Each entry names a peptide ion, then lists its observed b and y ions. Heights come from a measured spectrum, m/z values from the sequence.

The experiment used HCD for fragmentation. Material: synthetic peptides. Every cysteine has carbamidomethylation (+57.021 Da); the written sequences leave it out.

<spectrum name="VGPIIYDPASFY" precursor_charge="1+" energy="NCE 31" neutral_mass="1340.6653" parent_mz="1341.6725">
<mz_values>584.271 367.234 480.318 758.408 254.150 643.381 699.298 926.498 329.150 416.182 1160.599 182.081 862.362 1013.530 1185.583</mz_values>
<intensity_values>100 57 49 46 26 22 15 12 10 9 5 4 4 4 4</intensity_values>
<assignment>"y5" "b4" "b5" "b7" "b3" "b6" "y6" "b9" "y2" "y3" "b11" "y1" "y7" "b10" "y10"</assignment>
</spectrum>

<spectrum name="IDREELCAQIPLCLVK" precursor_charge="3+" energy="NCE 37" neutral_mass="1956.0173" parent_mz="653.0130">
<mz_values>729.433 1115.515 643.305 756.389 987.456 916.419 519.296 365.220 842.517 147.113 632.380 246.181 359.265 458.713 494.232 514.262 1041.613 385.219 322.156 378.698 970.575 1228.599 558.261</mz_values>
<intensity_values>100 47 42 38 23 21 19 17 15 13 11 7 7 7 4 4 4 3 2 2 2 2 1</intensity_values>
<assignment>"y6" "b9" "b5" "b6" "b8" "b7" "y4" "y6²⁺" "y7" "y1" "y5" "y2" "y3" "b7²⁺" "b8²⁺" "b4" "y9" "b3" "b5²⁺" "b6²⁺" "y8" "b10" "b9²⁺"</assignment>
</spectrum>

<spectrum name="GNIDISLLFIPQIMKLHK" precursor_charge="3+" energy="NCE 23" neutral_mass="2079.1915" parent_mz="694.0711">
<mz_values>898.529 784.473 899.021 841.015 955.071 684.415 172.072 627.873 400.183 740.957 285.156 994.587 513.267 497.797 554.339 826.467 1254.739</mz_values>
<intensity_values>100 71 59 37 34 29 22 17 12 12 11 10 7 5 5 3 3</intensity_values>
<assignment>"y15²⁺" "y13²⁺" "b16²⁺" "y14²⁺" "y16²⁺" "y11²⁺" "b2" "y10²⁺" "b4" "y12²⁺" "b3" "y8" "b5" "y8²⁺" "y9²⁺" "b8" "y10"</assignment>
</spectrum>

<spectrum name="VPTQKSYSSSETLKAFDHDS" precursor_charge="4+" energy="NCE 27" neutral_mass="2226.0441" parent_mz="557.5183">
<mz_values>709.999 677.648 712.320 197.128 106.050 668.804 691.268 837.368 625.288 221.077 410.185 517.251 643.966 901.416 358.136 601.279 793.852 819.363 466.727 473.163 581.772 620.231 623.979 648.309 704.851 298.176 402.716 426.235 554.330</mz_values>
<intensity_values>100 47 14 10 8 8 8 7 6 5 5 5 5 5 3 3 3 3 2 2 2 2 2 2 2 1 1 1 1</intensity_values>
<assignment>"y19³⁺" "y18³⁺" "y13²⁺" "b2" "y1" "y12²⁺" "y6" "y15²⁺" "y11²⁺" "y2" "y7²⁺" "y9²⁺" "y17³⁺" "y16²⁺" "y3" "y16³⁺" "y14²⁺" "y7" "y8²⁺" "y4" "y10²⁺" "y5" "b17³⁺" "b12²⁺" "b13²⁺" "b3" "b7²⁺" "b4" "b5"</assignment>
</spectrum>

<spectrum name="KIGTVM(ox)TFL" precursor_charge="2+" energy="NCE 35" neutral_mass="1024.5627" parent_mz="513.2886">
<mz_values>747.407 499.324 132.102 279.170 323.683 646.359 894.475 374.207 242.186 400.255 299.208 380.218 527.253</mz_values>
<intensity_values>100 83 78 56 55 54 26 19 14 11 6 4 4</intensity_values>
<assignment>"b7" "b5" "y1" "y2" "b6²⁺" "b6" "b8" "b7²⁺" "b2" "b4" "b3" "y3" "y4"</assignment>
</spectrum>

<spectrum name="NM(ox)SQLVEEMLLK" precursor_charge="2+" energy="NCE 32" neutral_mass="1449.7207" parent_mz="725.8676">
<mz_values>262.086 861.475 762.407 1189.650 974.559 1102.618 147.113 633.364 260.197 477.176 349.118 373.281 504.321</mz_values>
<intensity_values>100 88 83 83 57 31 27 26 25 18 17 17 15</intensity_values>
<assignment>"b2" "y7" "y6" "y10" "y8" "y9" "y1" "y5" "y2" "b4" "b3" "y3" "y4"</assignment>
</spectrum>

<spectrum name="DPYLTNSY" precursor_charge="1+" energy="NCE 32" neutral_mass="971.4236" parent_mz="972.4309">
<mz_values>376.150 213.087 489.234 590.282 269.113 383.156 484.204 182.081 791.357</mz_values>
<intensity_values>100 31 22 12 10 3 3 2 2</intensity_values>
<assignment>"b3" "b2" "b4" "b5" "y2" "y3" "y4" "y1" "b7"</assignment>
</spectrum>

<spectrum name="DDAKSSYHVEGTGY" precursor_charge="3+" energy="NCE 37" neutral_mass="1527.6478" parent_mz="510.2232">
<mz_values>182.081 452.693 239.103 231.061 767.321 904.380 566.749 502.228 595.260 430.193 302.098 517.225 604.257 1003.448</mz_values>
<intensity_values>100 46 26 23 20 12 8 7 7 5 3 3 2 2</intensity_values>
<assignment>"y1" "b8²⁺" "y2" "b2" "b7" "b8" "b10²⁺" "b9²⁺" "b11²⁺" "b4" "b3" "b5" "b6" "b9"</assignment>
</spectrum>

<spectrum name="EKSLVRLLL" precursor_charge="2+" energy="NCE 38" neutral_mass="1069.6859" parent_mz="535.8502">
<mz_values>813.556 613.440 726.524 514.371 132.102 258.145 245.186 345.177 471.329 713.430 941.651</mz_values>
<intensity_values>100 23 21 12 4 4 3 3 2 2 1</intensity_values>
<assignment>"y7" "y5" "y6" "y4" "y1" "b2" "y2" "b3" "y8²⁺" "b6" "y8"</assignment>
</spectrum>

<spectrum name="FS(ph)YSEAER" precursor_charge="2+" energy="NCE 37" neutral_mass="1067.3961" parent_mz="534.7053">
<mz_values>591.273 175.119 375.199 754.337 504.241 304.162 315.074</mz_values>
<intensity_values>100 57 42 33 29 6 6</intensity_values>
<assignment>"y5" "y1" "y3" "y6" "y4" "y2" "b2"</assignment>
</spectrum>

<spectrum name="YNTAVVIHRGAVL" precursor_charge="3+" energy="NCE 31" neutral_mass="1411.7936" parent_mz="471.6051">
<mz_values>765.473 652.389 864.541 568.351 278.114 482.309 132.102 625.372 432.774 963.610 517.827 515.330 383.240 326.698 1034.647 231.170 379.161 450.198 591.823 641.357 549.267</mz_values>
<intensity_values>100 97 87 53 50 39 38 38 35 33 30 27 23 14 12 11 7 4 4 4 3</intensity_values>
<assignment>"y7" "y6" "y8" "y11²⁺" "b2" "y9²⁺" "y1" "y12²⁺" "y8²⁺" "y9" "y10²⁺" "y5" "y7²⁺" "y6²⁺" "y10" "y2" "b3" "b4" "b11²⁺" "b12²⁺" "b5"</assignment>
</spectrum>

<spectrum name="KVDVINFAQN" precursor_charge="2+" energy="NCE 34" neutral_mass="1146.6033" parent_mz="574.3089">
<mz_values>133.061 669.393 816.461 261.119 555.350 887.499 442.266 343.198 332.156 408.734 1015.557 335.200 228.171 278.179 479.225 444.253 593.268 706.352</mz_values>
<intensity_values>100 60 47 43 30 28 26 15 11 8 8 7 4 4 3 2 2 1</intensity_values>
<assignment>"y1" "b6" "b7" "y2" "b5" "b8" "b4" "b3" "y3" "b7²⁺" "b9" "b6²⁺" "b2" "b5²⁺" "y4" "b8²⁺" "y5" "y6"</assignment>
</spectrum>

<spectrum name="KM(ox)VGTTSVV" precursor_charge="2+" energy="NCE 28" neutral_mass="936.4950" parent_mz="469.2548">
<mz_values>721.355 820.423 118.086 217.155 634.323 533.275 375.206 361.181 276.138 432.228</mz_values>
<intensity_values>100 55 54 20 12 8 5 4 3 2</intensity_values>
<assignment>"b7" "b8" "y1" "y2" "b6" "b5" "b3" "b7²⁺" "b2" "b4"</assignment>
</spectrum>

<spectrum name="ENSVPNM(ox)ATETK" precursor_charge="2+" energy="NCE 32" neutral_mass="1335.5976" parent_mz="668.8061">
<mz_values>907.419 454.213 331.125 244.093 248.160 1093.519 478.251 549.288 810.366 1006.487 696.323 147.113 503.747 377.203</mz_values>
<intensity_values>100 23 21 12 5 5 4 4 4 4 3 2 2 1</intensity_values>
<assignment>"y8" "y8²⁺" "b3" "b2" "y2" "y10" "y4" "y5" "y7" "y9" "y6" "y1" "y9²⁺" "y3"</assignment>
</spectrum>